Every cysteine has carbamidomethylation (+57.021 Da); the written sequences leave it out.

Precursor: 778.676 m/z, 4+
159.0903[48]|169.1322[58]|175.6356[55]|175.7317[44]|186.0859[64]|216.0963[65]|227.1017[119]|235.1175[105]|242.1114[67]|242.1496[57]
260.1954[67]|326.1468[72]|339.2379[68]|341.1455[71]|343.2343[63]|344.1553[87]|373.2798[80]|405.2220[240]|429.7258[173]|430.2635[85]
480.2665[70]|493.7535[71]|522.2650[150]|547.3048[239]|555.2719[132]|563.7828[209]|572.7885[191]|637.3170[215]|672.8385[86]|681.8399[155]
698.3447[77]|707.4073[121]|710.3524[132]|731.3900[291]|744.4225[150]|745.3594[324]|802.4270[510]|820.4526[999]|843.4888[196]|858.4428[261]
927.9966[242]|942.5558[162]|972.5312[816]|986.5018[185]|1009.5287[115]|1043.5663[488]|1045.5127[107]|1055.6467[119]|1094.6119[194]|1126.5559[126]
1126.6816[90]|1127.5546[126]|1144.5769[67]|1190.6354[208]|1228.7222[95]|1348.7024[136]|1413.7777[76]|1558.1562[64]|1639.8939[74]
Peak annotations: 159.0903 immonium W, 186.0859 b2, 326.1468 b4-H2O, 339.2379 int. PLK, 343.2343 y3, 344.1553 b4, 430.2635 y4, 547.3048 y15+++, 698.3447 int. PEWTAL, 707.4073 y13++, 744.4225 y7, 820.4526 y15++, 843.4888 y8, 927.9966 y17++, 942.5558 y9, 1009.5287 y18++, 1055.6467 y10, 1094.6119 b11, 1126.6816 y11, 1639.8939 y15
Call: ANGTPLKVVDVYSQPEWTALVVAKDSPVK (fairly confident)
Modifications: none; Elemental formula: C142H227N35O43; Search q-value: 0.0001; Protein match: Putative aliphatic sulfonates-binding protein (MSMEI_0535, I7G200); Neutral mass: 3110.675 Da; Order not shown by the fragments: A1-N2, G3-T4, P5-V11, S13-Q14, P15-E16, W17-T18, A23-D25, P27-K29

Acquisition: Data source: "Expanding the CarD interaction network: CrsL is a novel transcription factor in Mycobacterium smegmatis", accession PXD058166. This sample is of Mycolicibacterium smegmatis origin. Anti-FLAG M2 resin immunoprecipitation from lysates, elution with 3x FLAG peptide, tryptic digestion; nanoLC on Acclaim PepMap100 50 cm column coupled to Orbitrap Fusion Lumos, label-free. Proteins were proteolysed with trypsin. Instrument used: Orbitrap Fusion Lumos. Fragmentation used: HCD.